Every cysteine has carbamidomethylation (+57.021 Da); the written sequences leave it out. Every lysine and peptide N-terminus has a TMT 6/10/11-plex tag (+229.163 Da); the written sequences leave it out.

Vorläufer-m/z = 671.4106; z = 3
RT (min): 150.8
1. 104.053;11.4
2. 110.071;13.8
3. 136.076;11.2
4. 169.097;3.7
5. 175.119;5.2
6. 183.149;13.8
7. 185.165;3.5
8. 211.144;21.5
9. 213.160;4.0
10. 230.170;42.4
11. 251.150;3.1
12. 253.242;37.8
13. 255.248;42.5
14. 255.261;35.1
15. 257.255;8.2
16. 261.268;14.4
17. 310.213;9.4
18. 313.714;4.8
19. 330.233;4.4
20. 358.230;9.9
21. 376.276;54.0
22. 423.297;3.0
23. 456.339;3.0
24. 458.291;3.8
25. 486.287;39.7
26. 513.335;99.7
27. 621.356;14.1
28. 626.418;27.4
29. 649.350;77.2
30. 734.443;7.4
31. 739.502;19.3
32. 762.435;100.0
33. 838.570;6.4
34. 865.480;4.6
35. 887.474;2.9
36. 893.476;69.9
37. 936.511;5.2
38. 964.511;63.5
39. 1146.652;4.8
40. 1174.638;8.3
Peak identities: [(376.276, "y1 +K"), (513.335, "y2 +H"), (626.418, "y3 +L"), (313.714, "y3++"), (739.502, "y4 +L"), (838.570, "y5 +V"), (358.230, "b1 +Q"), (486.287, "b2 +Q"), (649.350, "b3 +Y"), (762.435, "b4 +L"), (893.476, "b5 +M"), (964.511, "b6 +A"), (330.233, "a1"), (458.291, "a2"), (621.356, "a3"), (734.443, "a4"), (865.480, "a5"), (936.511, "a6"), (169.097, "int(AP)"), (183.149, "int(PL-CO)"), (185.165, "int(LV-CO)"), (211.144, "int(PL)"), (213.160, "int(LV)"), (251.150, "int(LH)"), (310.213, "int(PLV)"), (423.297, "int(PLVL)"), (104.053, "immonium M"), (110.071, "immonium H"), (136.076, "immonium Y"), (230.170, "cleaved tag")]
Suggested sequence: QQYLMAPLVLLHK (99%)
PTMs: only the fixed ones
Calculated monoisotopic mass: 2011.2058 Da
Mass error: +2.1 ppm
Intensity explained: 82%
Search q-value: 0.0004
Organism: Cyprinodon variegatus
Neutral mass: 2011.210 Da

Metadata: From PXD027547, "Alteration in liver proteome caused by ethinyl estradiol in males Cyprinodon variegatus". organism=Cyprinodon variegatus. Recorded for this sample: run type: fraction series; material: liver; sex: male; TMT mix: 5 ethinyl estradiol 100 ng/L pools and 5 solvent control (DMSO) pools; time: 7 days exposure. enzyme=trypsin. These spectra were measured on LTQ Orbitrap Elite.